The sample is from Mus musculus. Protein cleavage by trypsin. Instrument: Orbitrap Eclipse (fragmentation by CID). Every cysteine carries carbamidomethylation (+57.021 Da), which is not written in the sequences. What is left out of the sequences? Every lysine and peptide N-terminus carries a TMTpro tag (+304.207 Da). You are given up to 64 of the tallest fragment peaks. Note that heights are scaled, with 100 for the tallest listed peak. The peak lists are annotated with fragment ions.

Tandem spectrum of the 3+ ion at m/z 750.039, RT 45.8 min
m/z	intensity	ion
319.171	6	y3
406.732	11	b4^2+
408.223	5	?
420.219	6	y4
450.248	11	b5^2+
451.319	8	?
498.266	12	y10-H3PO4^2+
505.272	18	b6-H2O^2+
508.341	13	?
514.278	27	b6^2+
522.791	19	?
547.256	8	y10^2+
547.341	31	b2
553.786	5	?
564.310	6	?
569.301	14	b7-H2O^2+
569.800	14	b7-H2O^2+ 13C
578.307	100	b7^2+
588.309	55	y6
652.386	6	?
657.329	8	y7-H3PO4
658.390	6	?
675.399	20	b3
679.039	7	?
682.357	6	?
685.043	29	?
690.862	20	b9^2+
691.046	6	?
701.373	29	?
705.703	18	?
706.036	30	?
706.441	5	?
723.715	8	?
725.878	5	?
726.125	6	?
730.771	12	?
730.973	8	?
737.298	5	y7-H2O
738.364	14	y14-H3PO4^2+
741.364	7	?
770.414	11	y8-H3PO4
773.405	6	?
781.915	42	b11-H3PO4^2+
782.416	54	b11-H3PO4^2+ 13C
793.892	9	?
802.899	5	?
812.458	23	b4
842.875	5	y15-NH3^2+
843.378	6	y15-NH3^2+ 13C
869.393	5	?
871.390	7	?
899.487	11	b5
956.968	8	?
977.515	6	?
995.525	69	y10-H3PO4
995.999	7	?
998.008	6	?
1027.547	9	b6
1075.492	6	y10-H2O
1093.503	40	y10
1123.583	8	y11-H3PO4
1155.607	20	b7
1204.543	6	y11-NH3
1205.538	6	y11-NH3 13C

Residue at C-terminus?
Arginine (R)

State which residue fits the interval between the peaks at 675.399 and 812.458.
The spacing comes out at 137.059. That corresponds to histidine (H), residue mass 137.059.

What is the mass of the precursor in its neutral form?
From (m/z − 1.00728) × 3 we get 2247.095 Da.

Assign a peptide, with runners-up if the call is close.
1) LEQHSQQPQLS(ph)PATSGR: 0.99